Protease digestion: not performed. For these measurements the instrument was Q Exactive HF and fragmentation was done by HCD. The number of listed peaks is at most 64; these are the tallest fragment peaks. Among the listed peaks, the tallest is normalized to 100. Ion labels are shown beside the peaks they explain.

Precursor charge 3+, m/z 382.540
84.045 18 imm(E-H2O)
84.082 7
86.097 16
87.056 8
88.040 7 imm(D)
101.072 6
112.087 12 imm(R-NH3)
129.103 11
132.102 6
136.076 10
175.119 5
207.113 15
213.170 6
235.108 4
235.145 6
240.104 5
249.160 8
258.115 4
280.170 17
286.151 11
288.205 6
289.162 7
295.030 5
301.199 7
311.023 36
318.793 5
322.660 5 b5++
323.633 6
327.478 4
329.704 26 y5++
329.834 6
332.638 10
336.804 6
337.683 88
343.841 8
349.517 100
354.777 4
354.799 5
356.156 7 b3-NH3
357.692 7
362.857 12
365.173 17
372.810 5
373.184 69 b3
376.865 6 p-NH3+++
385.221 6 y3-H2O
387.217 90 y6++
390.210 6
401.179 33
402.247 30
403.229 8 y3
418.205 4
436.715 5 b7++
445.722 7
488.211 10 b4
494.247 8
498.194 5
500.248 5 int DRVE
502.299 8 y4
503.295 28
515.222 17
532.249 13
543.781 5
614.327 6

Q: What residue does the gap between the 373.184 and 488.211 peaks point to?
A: Taking the difference yields 115.027, in agreement with aspartate (D), residue mass 115.027.

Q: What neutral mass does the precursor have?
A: By the relation M = (m/z − 1.00728) × 3, M is 1144.598 Da.

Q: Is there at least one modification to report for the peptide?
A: None to report.

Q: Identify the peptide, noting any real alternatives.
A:
1. RTDDRVERV (confidence 99%)
Probable second peptide in the scan: REDNQTNRL (3+), giving y1 132.102, b2 286.151, y2 288.205, b3 401.179, y3 402.247, y4 503.295, b4 515.222